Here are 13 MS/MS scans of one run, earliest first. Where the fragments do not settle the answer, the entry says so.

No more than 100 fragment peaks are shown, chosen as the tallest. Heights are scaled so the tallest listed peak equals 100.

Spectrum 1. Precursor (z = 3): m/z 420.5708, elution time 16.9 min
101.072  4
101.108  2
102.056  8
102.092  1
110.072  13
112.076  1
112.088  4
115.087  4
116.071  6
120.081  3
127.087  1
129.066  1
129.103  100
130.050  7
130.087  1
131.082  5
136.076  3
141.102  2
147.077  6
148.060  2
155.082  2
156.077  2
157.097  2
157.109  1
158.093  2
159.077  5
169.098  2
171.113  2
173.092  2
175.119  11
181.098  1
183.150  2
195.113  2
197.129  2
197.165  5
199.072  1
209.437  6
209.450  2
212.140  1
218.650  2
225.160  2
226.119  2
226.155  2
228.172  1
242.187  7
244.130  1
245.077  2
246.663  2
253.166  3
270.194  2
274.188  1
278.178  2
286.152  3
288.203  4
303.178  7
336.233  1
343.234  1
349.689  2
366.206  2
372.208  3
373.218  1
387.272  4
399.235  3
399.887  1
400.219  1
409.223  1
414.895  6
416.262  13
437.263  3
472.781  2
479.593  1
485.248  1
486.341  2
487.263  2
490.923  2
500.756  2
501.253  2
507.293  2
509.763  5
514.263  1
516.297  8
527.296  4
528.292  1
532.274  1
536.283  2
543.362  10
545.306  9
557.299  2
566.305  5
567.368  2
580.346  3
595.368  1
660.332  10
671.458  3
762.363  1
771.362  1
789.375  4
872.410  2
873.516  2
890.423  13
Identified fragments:
| m/z | ion |
|---|---|
| 147.077 | y1 |
| 303.178 | y2 |
| 416.262 | y3 |
| 545.306 | y4 |
| 660.332 | y5 |
| 789.375 | y6 |
| 890.423 | y7 |
| 509.763 | y8++ |
| 566.305 | y9++ |
| 242.187 | b2 |
| 129.066 | y1-H2O |
| 130.050 | y1-NH3 |
| 286.152 | y2-NH3 |
| 399.235 | y3-NH3 |
| 527.296 | y4-H2O |
| 771.362 | y6-H2O |
| 872.410 | y7-H2O |
| 500.756 | y8-H2O++ |
| 501.253 | y8-NH3++ |
| 557.299 | y9-H2O++ |
| 225.160 | b2-NH3 |
| 349.689 | b6-NH3++ |
| 101.108 | a1 |
| 414.895 | p-NH3+++ |
| 343.234 | int LKT |
| 514.263 | int DELR |
| 101.072 | imm Q |
| 102.056 | imm E |
| 112.088 | imm R-NH3 |
Proposed peptides:
#1 KLKTEDELRQ, 0.99
Molecular formula: C53H94N16O19; Calculated monoisotopic mass: 1258.6881 Da; Error: +1.9 ppm; Bond coverage: 9 of 9

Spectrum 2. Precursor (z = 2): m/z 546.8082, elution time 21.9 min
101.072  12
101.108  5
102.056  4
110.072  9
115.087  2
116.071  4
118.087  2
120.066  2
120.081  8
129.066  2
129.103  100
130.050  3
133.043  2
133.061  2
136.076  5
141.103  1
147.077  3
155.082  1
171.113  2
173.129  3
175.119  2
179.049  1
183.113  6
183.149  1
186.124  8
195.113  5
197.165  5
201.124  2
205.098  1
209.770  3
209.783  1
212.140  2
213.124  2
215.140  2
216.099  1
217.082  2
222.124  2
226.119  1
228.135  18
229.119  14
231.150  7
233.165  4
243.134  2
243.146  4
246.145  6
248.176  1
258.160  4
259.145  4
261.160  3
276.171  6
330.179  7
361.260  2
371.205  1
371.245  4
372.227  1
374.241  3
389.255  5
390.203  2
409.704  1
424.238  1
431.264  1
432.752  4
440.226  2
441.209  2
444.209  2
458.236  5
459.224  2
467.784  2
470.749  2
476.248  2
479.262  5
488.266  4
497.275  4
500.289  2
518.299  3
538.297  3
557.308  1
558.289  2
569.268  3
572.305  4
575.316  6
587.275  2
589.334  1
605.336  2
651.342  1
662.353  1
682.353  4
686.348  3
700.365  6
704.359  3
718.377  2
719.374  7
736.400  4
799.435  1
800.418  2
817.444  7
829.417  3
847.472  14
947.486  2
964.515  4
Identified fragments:
| m/z | ion |
|---|---|
| 118.087 | y1 |
| 246.145 | y2 |
| 374.241 | y3 |
| 431.264 | y4 |
| 575.316 | y6 |
| 704.359 | y7 |
| 817.444 | y8 |
| 964.515 | y9 |
| 276.171 | b2 |
| 389.255 | b3 |
| 518.299 | b4 |
| 605.336 | b5 |
| 662.353 | b6 |
| 719.374 | b7 |
| 847.472 | b8 |
| 424.238 | b8++ |
| 488.266 | b9++ |
| 228.135 | y2-H2O |
| 229.119 | y2-NH3 |
| 557.308 | y6-H2O |
| 558.289 | y6-NH3 |
| 686.348 | y7-H2O |
| 799.435 | y8-H2O |
| 800.418 | y8-NH3 |
| 947.486 | y9-NH3 |
| 258.160 | b2-H2O |
| 259.145 | b2-NH3 |
| 371.245 | b3-H2O |
| 372.227 | b3-NH3 |
| 500.289 | b4-H2O |
| 479.262 | b9-H2O++ |
| 101.108 | a1 |
| 248.176 | a2 |
| 361.260 | a3 |
| 538.297 | p-NH3++ |
| 243.146 | int GGK |
| 330.179 | int SGGK |
| 371.205 | int GGKQ |
| 390.203 | int FLE |
| 101.072 | imm Q |
| 102.056 | imm E |
| 120.081 | imm F |
Proposed peptides:
#1 KFLESGGKQV, 0.99
Molecular formula: C49H81N13O15; Calculated monoisotopic mass: 1091.5975 Da; Error: +4.0 ppm; Bond coverage: 9 of 9

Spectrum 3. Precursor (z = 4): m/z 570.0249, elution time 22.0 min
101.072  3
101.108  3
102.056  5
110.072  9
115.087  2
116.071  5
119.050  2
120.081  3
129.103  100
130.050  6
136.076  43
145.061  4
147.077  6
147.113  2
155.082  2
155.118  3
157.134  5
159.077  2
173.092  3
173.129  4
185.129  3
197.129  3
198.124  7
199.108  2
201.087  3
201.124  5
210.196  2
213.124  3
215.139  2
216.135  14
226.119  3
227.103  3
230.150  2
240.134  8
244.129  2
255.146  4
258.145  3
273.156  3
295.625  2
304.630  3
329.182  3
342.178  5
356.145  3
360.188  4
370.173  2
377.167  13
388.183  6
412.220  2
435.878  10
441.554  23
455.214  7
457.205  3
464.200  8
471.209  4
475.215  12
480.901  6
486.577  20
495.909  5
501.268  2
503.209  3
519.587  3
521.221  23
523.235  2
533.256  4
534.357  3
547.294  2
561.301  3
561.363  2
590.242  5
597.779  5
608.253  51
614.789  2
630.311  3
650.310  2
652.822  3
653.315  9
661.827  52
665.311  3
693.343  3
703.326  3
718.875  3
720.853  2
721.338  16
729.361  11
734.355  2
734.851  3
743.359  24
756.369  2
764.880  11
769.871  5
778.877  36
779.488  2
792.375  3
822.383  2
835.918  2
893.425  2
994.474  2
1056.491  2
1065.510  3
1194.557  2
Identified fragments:
| m/z | ion |
|---|---|
| 377.167 | y3 |
| 464.200 | y4 |
| 521.221 | y5 |
| 608.253 | y6 |
| 304.630 | y6++ |
| 721.338 | y7 |
| 792.375 | y8 |
| 650.310 | y19+++ |
| 258.145 | b2 |
| 329.182 | b3 |
| 501.268 | b5 |
| 630.311 | b6 |
| 547.294 | b10++ |
| 661.827 | b13++ |
| 441.554 | b13+++ |
| 743.359 | b14++ |
| 495.909 | b14+++ |
| 778.877 | b15++ |
| 519.587 | b15+++ |
| 503.209 | y5-H2O |
| 590.242 | y6-H2O |
| 295.625 | y6-H2O++ |
| 703.326 | y7-H2O |
| 240.134 | b2-H2O |
| 412.220 | b4-H2O |
| 652.822 | b13-H2O++ |
| 653.315 | b13-NH3++ |
| 734.355 | b14-H2O++ |
| 734.851 | b14-NH3++ |
| 769.871 | b15-H2O++ |
| 101.108 | a1 |
| 230.150 | a2 |
| 145.061 | int SG |
| 155.082 | int AT-H2O |
| 157.134 | int AL-CO |
| 173.092 | int AT |
| 173.129 | int LS-CO |
| 185.129 | int AL |
| 198.124 | int SK-H2O |
| 201.087 | int EA |
| 201.124 | int LS |
| 216.135 | int SK |
| 244.129 | int KD |
| 255.146 | int GSK-H2O |
| 273.156 | int GSK |
| 360.188 | int SGSK |
| 388.183 | int GSKD |
| 102.056 | imm E |
| 110.072 | imm H |
| 136.076 | imm Y |
Proposed peptides:
#1 KEATAEAVRHGGDYALSGSKDD, 0.99
Molecular formula: C94H149N29O37; Calculated monoisotopic mass: 2276.0669 Da; Error: +1.6 ppm; Bond coverage: 12 of 21

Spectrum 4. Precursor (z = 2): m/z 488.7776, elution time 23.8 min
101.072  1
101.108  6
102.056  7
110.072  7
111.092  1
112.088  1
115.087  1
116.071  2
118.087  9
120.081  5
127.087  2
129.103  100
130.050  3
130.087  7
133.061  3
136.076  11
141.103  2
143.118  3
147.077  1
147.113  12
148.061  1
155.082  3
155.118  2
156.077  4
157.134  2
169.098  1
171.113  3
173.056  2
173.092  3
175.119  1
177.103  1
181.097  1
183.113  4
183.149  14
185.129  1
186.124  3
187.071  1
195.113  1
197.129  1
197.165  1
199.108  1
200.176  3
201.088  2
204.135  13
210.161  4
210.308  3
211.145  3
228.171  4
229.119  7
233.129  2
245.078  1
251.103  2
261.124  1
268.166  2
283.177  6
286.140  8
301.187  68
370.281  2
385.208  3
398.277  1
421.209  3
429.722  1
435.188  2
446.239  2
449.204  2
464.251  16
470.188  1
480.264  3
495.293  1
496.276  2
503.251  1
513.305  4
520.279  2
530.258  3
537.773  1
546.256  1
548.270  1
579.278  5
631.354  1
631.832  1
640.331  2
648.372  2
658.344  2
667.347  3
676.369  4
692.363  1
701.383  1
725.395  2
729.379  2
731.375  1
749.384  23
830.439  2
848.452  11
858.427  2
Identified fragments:
| m/z | ion |
|---|---|
| 147.113 | y1 |
| 204.135 | y2 |
| 301.187 | y3 |
| 464.251 | y4 |
| 579.278 | y5 |
| 692.363 | y6 |
| 749.384 | y7 |
| 848.452 | y8 |
| 228.171 | b2 |
| 398.277 | b4 |
| 513.305 | b5 |
| 676.369 | b6 |
| 830.439 | b8 |
| 129.103 | y1-H2O |
| 130.087 | y1-NH3 |
| 186.124 | y2-H2O |
| 283.177 | y3-H2O |
| 446.239 | y4-H2O |
| 731.375 | y7-H2O |
| 210.161 | b2-H2O |
| 211.145 | b2-NH3 |
| 268.166 | b3-NH3 |
| 495.293 | b5-H2O |
| 496.276 | b5-NH3 |
| 101.108 | a1 |
| 200.176 | a2 |
| 370.281 | a4 |
| 648.372 | a6 |
| 480.264 | p-NH3++ |
| 127.087 | int PG-CO |
| 143.118 | int GI-CO |
| 155.082 | int PG |
| 171.113 | int GI |
| 229.119 | int ID |
| 233.129 | int YP-CO |
| 261.124 | int YP |
| 286.140 | int GID |
| 385.208 | int VGID |
| 449.204 | int GIDY |
| 136.076 | imm Y |
Proposed peptides:
#1 KVGIDYPGK, 0.50
#2 KVGLDYPGK, 0.50
I/L variants: identical fragment masses.

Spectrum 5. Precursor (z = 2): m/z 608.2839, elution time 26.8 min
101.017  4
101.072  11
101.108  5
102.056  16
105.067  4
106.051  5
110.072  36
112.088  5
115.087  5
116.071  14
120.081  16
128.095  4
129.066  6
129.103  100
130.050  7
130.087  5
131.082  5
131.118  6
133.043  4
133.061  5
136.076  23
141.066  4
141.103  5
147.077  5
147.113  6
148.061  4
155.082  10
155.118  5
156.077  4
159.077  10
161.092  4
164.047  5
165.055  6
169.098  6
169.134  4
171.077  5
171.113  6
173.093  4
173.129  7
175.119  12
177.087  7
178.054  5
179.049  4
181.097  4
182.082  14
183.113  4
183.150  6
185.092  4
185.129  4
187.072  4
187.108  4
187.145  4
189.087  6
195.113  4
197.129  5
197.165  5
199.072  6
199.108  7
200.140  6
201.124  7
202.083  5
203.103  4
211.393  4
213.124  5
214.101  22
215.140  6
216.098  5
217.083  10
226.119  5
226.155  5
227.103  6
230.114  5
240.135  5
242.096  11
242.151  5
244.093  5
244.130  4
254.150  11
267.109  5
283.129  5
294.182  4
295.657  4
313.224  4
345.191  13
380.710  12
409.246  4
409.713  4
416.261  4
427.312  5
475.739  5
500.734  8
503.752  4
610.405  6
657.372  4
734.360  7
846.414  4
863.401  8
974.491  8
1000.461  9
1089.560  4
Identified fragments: no assignments
Proposed peptides: no confident match

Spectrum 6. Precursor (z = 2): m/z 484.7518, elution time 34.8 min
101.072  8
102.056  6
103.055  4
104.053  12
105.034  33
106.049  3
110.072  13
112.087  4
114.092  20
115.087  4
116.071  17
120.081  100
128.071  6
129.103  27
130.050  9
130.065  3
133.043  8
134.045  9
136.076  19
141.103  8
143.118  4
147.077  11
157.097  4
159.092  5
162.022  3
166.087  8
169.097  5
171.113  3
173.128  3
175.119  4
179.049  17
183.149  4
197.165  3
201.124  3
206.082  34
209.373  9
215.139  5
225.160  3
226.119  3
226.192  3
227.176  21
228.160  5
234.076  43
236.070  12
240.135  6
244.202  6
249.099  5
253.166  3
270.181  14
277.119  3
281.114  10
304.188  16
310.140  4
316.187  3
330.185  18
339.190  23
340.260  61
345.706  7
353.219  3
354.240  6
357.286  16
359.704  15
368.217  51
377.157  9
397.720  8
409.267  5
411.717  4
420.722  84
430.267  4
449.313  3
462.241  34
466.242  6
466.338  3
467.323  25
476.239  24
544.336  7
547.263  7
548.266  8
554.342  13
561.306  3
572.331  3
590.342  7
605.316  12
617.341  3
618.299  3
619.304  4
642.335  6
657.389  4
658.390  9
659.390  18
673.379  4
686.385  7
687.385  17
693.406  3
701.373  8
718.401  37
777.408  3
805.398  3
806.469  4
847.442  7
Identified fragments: no assignments
Proposed peptides: no reliable match

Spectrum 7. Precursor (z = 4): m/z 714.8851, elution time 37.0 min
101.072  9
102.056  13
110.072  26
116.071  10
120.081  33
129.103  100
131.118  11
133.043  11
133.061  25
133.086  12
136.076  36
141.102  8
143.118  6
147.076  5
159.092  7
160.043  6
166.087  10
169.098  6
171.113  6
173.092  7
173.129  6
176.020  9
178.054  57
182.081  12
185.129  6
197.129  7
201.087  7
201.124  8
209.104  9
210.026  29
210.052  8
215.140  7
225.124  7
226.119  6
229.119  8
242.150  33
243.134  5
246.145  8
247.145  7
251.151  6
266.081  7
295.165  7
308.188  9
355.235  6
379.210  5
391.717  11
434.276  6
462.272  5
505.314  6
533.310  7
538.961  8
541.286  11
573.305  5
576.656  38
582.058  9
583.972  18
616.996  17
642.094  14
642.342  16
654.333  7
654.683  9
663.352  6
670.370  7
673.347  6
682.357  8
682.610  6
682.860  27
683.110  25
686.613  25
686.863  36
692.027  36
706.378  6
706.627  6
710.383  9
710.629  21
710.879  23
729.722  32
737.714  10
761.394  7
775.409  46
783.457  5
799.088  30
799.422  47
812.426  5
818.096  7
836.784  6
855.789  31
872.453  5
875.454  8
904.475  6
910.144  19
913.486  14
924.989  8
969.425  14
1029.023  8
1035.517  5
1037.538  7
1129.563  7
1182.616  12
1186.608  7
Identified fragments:
| m/z | ion |
|---|---|
| 308.188 | y5++ |
| 573.305 | y11++ |
| 673.347 | y13++ |
| 538.961 | y15+++ |
| 576.656 | y16+++ |
| 1037.538 | y20++ |
| 692.027 | y20+++ |
| 729.722 | y21+++ |
| 775.409 | y22+++ |
| 799.088 | y23+++ |
| 836.784 | y24+++ |
| 855.789 | y25+++ |
| 642.094 | y25++++ |
| 910.144 | y26+++ |
| 682.860 | y26++++ |
| 462.272 | b4 |
| 533.310 | b5 |
| 670.370 | b6 |
| 783.457 | b7 |
| 1129.563 | b11 |
| 799.422 | y15-NH3++ |
| 913.486 | y17-NH3++ |
| 1029.023 | y20-NH3++ |
| 434.276 | a4 |
| 505.314 | a5 |
| 710.383 | p-H2O++++ |
| 710.629 | p-NH3++++ |
| 242.150 | int GLA |
| 379.210 | int GLAH |
| 102.056 | imm E |
| 110.072 | imm H |
| 136.076 | imm Y |
| 642.342 | y25++++ M+1 |
| 683.110 | y26++++ M+1 |
| 710.879 | p-NH3++++ M+1 |
Proposed peptides:
#1 KYGLAHLSSGDLLRAEVASGSERGNRL, 0.90
Molecular formula: C121H202N40O40; Calculated monoisotopic mass: 2855.5002 Da; Error: +3.9 ppm; Bond coverage: 12 of 26

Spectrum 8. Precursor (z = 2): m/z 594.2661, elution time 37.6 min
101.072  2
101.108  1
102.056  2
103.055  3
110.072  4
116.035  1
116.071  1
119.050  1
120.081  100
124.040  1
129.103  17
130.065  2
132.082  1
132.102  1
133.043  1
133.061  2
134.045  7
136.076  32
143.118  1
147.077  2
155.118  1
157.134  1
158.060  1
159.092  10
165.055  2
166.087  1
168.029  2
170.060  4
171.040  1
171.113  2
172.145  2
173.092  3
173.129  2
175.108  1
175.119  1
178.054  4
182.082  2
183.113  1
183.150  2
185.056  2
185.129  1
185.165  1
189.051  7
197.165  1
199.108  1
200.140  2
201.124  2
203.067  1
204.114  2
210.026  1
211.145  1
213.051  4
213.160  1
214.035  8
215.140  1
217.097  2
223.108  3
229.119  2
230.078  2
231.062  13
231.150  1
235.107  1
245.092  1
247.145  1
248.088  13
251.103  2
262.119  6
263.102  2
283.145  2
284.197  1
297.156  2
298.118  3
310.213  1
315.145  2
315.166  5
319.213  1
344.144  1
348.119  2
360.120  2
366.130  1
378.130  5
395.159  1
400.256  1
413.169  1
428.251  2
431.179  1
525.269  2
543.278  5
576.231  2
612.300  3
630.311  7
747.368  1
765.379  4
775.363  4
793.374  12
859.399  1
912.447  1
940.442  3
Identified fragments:
| m/z | ion |
|---|---|
| 134.045 | y1 |
| 248.088 | y2 |
| 395.159 | y3 |
| 200.140 | b2 |
| 315.166 | b3 |
| 428.251 | b4 |
| 543.278 | b5 |
| 630.311 | b6 |
| 793.374 | b7 |
| 940.442 | b8 |
| 116.035 | y1-H2O |
| 230.078 | y2-H2O |
| 231.062 | y2-NH3 |
| 378.130 | y3-NH3 |
| 183.113 | b2-NH3 |
| 297.156 | b3-H2O |
| 525.269 | b5-H2O |
| 612.300 | b6-H2O |
| 775.363 | b7-H2O |
| 101.108 | a1 |
| 172.145 | a2 |
| 400.256 | a4 |
| 765.379 | a7 |
| 912.447 | a8 |
| 185.056 | int DS-H2O |
| 201.124 | int DL-CO |
| 203.067 | int DS |
| 223.108 | int SY-CO |
| 229.119 | int DL |
| 251.103 | int SY |
| 262.119 | int FN |
| 344.144 | int DLD |
| 348.119 | int DSY-H2O |
| 366.130 | int DSY |
| 431.179 | int DLDS |
| 120.081 | imm F |
| 136.076 | imm Y |
Proposed peptides:
#1 KADLDSYFND, 0.99
Molecular formula: C52H74N12O20; Calculated monoisotopic mass: 1186.5142 Da; Error: +2.9 ppm; Bond coverage: 8 of 9

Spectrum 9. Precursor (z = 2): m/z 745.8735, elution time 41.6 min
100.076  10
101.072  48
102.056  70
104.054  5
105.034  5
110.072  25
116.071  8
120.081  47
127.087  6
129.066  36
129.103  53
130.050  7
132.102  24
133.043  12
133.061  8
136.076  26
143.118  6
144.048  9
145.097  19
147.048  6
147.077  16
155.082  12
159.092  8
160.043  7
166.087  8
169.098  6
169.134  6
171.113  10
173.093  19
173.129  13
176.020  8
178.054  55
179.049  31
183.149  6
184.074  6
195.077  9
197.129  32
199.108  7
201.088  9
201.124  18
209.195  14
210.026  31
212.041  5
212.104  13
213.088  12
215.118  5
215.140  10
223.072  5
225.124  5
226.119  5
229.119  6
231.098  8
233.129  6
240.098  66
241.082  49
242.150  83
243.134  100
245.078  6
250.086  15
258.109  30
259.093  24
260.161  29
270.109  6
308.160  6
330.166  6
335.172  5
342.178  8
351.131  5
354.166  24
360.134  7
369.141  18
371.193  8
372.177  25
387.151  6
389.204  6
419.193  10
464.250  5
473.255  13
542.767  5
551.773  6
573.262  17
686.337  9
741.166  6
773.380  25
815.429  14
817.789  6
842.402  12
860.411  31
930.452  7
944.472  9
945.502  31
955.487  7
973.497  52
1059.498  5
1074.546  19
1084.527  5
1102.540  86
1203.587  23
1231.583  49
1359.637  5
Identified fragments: no assignments
Proposed peptides: none found

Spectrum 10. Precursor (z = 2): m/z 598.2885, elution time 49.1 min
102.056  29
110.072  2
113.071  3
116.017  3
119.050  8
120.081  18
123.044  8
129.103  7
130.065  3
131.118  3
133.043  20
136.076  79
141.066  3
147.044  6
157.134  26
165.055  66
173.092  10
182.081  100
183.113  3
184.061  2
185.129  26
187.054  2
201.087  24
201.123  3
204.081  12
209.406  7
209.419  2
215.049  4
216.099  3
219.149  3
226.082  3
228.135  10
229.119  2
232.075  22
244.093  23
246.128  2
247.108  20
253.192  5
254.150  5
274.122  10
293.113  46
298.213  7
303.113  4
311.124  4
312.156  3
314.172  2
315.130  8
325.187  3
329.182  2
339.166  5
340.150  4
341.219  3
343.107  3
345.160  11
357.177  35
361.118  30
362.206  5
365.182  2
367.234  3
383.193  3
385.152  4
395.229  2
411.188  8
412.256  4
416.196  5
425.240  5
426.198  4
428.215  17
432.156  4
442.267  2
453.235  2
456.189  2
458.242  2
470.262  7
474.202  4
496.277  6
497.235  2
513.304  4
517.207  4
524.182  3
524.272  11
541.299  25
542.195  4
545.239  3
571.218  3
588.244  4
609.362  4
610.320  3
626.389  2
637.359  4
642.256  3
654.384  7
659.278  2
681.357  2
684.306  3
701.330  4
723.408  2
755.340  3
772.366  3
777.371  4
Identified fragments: no assignments
Proposed peptides: no reliable match

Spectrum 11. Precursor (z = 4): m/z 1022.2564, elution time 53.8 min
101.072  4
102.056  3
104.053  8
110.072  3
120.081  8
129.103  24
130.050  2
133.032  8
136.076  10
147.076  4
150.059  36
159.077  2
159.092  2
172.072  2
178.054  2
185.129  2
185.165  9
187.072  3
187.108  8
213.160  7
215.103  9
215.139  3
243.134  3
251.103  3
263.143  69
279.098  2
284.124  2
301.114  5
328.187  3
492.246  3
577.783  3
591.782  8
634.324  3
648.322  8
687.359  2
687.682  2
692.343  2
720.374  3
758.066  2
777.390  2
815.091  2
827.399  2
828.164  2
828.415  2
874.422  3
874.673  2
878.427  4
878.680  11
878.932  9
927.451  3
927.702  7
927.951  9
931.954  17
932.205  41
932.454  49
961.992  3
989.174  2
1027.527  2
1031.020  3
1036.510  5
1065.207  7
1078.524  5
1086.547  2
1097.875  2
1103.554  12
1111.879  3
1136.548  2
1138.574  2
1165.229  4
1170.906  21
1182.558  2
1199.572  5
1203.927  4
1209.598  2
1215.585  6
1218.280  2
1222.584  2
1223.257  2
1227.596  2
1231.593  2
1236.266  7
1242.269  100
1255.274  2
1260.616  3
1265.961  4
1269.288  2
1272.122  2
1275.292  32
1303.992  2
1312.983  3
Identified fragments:
| m/z | ion |
|---|---|
| 150.059 | y1 |
| 263.143 | y2 |
| 492.246 | b4 |
| 777.390 | b6 |
| 1182.558 | b10 |
| 591.782 | b10++ |
| 648.322 | b11++ |
| 827.399 | b15++ |
| 961.992 | b17++ |
| 720.374 | b19+++ |
| 758.066 | b20+++ |
| 989.174 | b26+++ |
| 1065.207 | b28+++ |
| 1103.554 | b29+++ |
| 1170.906 | b31+++ |
| 1203.927 | b32+++ |
| 1242.269 | b33+++ |
| 1275.292 | b34+++ |
| 1312.983 | b35+++ |
| 159.077 | int SA |
| 185.165 | int VL-CO |
| 187.072 | int EG |
| 187.108 | int DV-CO |
| 213.160 | int VL |
| 215.103 | int DV |
| 215.139 | int LT |
| 243.134 | int EL |
| 251.103 | int SY |
| 328.187 | int DVI |
| 101.072 | imm Q |
| 102.056 | imm E |
| 104.053 | imm M |
| 110.072 | imm H |
| 120.081 | imm F |
| 136.076 | imm Y |
Proposed peptides:
#1 KTFDREGQGYISAAELRHVLTSYGERLDDSDVDVIM, 0.99
Molecular formula: C176H277N49O61S; Calculated monoisotopic mass: 4084.9800 Da; Error: +4.0 ppm; Bond coverage: 16 of 35

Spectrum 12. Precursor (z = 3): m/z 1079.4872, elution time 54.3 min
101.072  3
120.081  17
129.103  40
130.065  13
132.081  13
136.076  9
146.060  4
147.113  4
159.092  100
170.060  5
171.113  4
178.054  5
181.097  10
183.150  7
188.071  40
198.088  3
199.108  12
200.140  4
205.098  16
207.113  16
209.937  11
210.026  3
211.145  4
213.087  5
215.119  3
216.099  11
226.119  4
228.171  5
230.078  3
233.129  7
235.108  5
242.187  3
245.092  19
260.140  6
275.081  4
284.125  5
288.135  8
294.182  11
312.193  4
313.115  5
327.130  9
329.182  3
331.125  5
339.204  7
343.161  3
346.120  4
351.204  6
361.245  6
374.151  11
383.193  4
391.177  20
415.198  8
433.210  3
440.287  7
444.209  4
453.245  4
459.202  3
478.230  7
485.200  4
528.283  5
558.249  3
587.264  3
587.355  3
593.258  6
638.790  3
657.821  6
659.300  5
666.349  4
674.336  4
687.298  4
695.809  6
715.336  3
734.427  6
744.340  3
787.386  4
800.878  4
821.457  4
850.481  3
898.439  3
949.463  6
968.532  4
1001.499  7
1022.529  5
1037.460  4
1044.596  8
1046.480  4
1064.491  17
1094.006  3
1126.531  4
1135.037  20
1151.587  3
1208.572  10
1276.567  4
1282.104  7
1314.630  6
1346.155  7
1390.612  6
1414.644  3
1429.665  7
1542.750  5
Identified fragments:
| m/z | ion |
|---|---|
| 205.098 | y1 |
| 391.177 | y2 |
| 200.140 | b2 |
| 478.230 | b4 |
| 593.258 | b5 |
| 949.463 | b8 |
| 1064.491 | b9 |
| 1276.567 | b11 |
| 638.790 | b11++ |
| 1390.612 | b12 |
| 695.809 | b12++ |
| 744.340 | b13++ |
| 800.878 | b14++ |
| 1037.460 | b18++ |
| 1094.006 | b19++ |
| 1046.480 | b9-H2O |
| 687.298 | b12-NH3++ |
| 313.115 | int DNT-H2O |
| 327.130 | int PDN |
| 329.182 | int ITN |
| 331.125 | int DNT |
| 339.204 | int PIQ |
| 346.120 | int NC[+57.0215]A |
| 453.245 | int NPIQ |
| 459.202 | int NC[+57.0215]AI |
| 101.072 | imm Q |
| 136.076 | imm Y |
| 159.092 | imm W |
Proposed peptides:
#1 KAYDDKLDDPDNPIQNC[+57.0215]AITNNDNTWW, 0.99
Molecular formula: C139H202N38O50S; Calculated monoisotopic mass: 3235.4153 Da; Error: +7.6 ppm; Bond coverage: 13 of 26

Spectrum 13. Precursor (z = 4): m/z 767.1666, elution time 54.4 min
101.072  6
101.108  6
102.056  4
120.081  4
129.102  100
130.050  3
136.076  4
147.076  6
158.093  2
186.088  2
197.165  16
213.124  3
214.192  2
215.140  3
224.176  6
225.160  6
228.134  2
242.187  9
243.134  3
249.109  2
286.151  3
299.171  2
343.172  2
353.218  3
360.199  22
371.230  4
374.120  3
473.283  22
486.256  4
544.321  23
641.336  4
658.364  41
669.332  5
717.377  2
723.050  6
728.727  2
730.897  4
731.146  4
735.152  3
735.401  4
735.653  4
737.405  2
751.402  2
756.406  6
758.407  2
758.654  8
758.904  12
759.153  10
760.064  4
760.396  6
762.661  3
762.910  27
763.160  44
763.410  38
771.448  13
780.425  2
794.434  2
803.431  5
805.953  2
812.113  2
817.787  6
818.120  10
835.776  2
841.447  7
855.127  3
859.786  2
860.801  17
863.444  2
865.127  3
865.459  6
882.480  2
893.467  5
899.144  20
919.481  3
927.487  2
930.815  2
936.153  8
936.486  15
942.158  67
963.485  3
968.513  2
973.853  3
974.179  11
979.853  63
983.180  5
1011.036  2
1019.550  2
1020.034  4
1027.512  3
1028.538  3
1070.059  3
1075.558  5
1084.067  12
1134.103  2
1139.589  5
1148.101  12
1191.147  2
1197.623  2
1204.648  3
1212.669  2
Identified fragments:
| m/z | ion |
|---|---|
| 147.076 | y1 |
| 360.199 | y3 |
| 473.283 | y4 |
| 544.321 | y5 |
| 658.364 | y6 |
| 771.448 | y7 |
| 1212.669 | y11 |
| 805.953 | y14++ |
| 737.405 | y19+++ |
| 817.787 | y21+++ |
| 860.801 | y22+++ |
| 899.144 | y23+++ |
| 942.158 | y24+++ |
| 979.853 | y25+++ |
| 242.187 | b2 |
| 371.230 | b3 |
| 486.256 | b4 |
| 927.487 | b15++ |
| 1019.550 | b17++ |
| 1084.067 | b18++ |
| 723.050 | b18+++ |
| 1148.101 | b19++ |
| 1204.648 | b20++ |
| 803.431 | b20+++ |
| 841.447 | b21+++ |
| 865.127 | b22+++ |
| 973.853 | b25+++ |
| 130.050 | y1-NH3 |
| 286.151 | y2-NH3 |
| 343.172 | y3-NH3 |
| 641.336 | y6-NH3 |
| 882.480 | y8-NH3 |
| 224.176 | b2-H2O |
| 225.160 | b2-NH3 |
| 353.218 | b3-H2O |
| 1011.036 | b17-NH3++ |
| 1075.558 | b18-NH3++ |
| 1139.589 | b19-NH3++ |
| 101.108 | a1 |
| 214.192 | a2 |
| 762.661 | p-H2O++++ |
| 762.910 | p-NH3++++ |
| 158.093 | int NA-CO |
| 186.088 | int NA |
| 215.140 | int LE-CO |
| 228.134 | int IN |
| 243.134 | int LE |
| 299.171 | int LNA |
| 374.120 | int EDE |
| 101.072 | imm Q |
| 102.056 | imm E |
| 763.160 | p-NH3++++ M+1 |
| 763.410 | p-NH3++++ M+2 |
| 818.120 | y21+++ M+1 |
| 865.459 | b22+++ M+1 |
Proposed peptides:
#1 KLEDELQSINRERLELAEQLNAIGRQ, 0.99
Molecular formula: C129H221N41O45; Calculated monoisotopic mass: 3064.6265 Da; Error: +3.5 ppm; Bond coverage: 16 of 25

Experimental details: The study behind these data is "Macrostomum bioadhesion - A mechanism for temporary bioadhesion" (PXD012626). Taxonomy: Macrostomum lignano. The study identifies the proteins behind temporary adhesion in the flatworm Macrostomum lignano. Adhesive footprints from intact and tail-amputated worms, deglycosylated tail tissue, and lectin PNA pull-downs with blocked-lectin controls were analysed by LC-MS/MS after digestion with different proteases. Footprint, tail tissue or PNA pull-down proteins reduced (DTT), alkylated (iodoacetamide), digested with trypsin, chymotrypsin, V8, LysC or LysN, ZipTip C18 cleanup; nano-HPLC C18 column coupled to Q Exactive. Digestion was done with Lys-N. Instrument and fragmentation method: Q Exactive, HCD.